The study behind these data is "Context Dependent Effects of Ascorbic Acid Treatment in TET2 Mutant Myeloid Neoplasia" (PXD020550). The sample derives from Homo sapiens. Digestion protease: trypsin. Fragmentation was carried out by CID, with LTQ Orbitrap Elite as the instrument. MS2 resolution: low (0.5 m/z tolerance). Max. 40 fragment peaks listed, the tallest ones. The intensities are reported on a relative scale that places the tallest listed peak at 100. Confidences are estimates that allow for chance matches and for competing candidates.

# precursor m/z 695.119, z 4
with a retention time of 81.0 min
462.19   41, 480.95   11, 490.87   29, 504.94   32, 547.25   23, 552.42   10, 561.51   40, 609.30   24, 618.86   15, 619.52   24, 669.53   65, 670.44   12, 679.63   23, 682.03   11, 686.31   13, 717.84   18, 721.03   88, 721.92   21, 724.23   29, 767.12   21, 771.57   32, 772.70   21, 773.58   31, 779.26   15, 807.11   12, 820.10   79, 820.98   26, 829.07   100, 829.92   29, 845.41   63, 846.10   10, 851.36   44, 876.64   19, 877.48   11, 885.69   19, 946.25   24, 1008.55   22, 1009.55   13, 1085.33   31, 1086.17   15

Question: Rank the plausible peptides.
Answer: LLDTPIKNLLDTPVKTQYDFPSCR
Reliability: high

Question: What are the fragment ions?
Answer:
462.19: y4
504.94: b9(2+)
561.51: b10(2+)
609.30: y5
618.86: b11(2+)
669.53: b12(2+)
717.84: b13(2+)
721.03: y12(2+)
724.23: y6
771.57: y13(2+)
779.26: y20(3+)
829.07: y14(2+)
851.36: y22(3+)
885.69: y15(2+)
946.25: b17(2+)
1008.55: b9
1009.55: b9 isotope
1085.33: b19(2+)

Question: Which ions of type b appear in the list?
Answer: b9, b10, b11, b12, b13, b17 and b19.

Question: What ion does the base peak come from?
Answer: The signal at m/z 829.07 corresponds to y14(2+), namely the last 14 residues (DTPVKTQYDFPSCR), charge 2+.

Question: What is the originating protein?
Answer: Methylcytosine dioxygenase TET2 (TET2, Q6N021), residues 1111 to 1134.